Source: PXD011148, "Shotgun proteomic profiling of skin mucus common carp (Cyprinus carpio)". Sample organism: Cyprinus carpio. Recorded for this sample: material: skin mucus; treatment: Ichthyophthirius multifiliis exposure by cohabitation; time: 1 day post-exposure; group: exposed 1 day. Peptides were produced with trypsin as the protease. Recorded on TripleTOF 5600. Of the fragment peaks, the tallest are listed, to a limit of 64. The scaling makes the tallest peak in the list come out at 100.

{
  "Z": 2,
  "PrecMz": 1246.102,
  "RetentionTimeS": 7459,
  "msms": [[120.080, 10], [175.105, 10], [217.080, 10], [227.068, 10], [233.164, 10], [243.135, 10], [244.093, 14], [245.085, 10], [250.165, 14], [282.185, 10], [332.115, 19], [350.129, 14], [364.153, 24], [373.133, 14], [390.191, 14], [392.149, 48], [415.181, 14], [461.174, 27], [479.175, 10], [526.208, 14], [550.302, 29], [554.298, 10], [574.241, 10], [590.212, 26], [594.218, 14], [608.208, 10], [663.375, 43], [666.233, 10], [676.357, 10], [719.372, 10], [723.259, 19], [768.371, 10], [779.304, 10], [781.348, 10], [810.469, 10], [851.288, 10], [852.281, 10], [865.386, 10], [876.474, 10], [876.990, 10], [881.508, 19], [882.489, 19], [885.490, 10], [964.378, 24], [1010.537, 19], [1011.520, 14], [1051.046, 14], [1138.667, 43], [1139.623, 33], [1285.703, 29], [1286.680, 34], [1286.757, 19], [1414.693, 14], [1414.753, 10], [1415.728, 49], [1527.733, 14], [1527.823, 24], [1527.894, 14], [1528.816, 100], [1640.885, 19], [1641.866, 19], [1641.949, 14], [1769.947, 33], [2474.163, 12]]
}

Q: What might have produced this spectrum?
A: (+42.01)-SDFSEDQILEFKEAFLLFDR
Confidence: 99%

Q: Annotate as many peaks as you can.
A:
120.08	Imm-F
217.08	a2
227.07	b2-H2O
364.15	a3
392.15	b3
461.17	b4-H2O
479.18	b4
550.30	y4
590.21	b5-H2O
663.38	y5
723.26	b6
810.47	y6
876.47	y14-NH3++
881.51	y7
964.38	b8
1010.54	y8
1285.70	y10
1414.75	y11
1527.82	y12
1640.89	y13

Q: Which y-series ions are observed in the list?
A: y4, y5, y6, y7, y8, y10, y11, y12 and y13.

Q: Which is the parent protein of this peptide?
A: Myosin light polypeptide 6 (A0A8C2E6K4), residues 8 to 27; number of other genes with the same peptide: 1.

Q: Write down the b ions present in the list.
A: b3, b4, b6 and b8.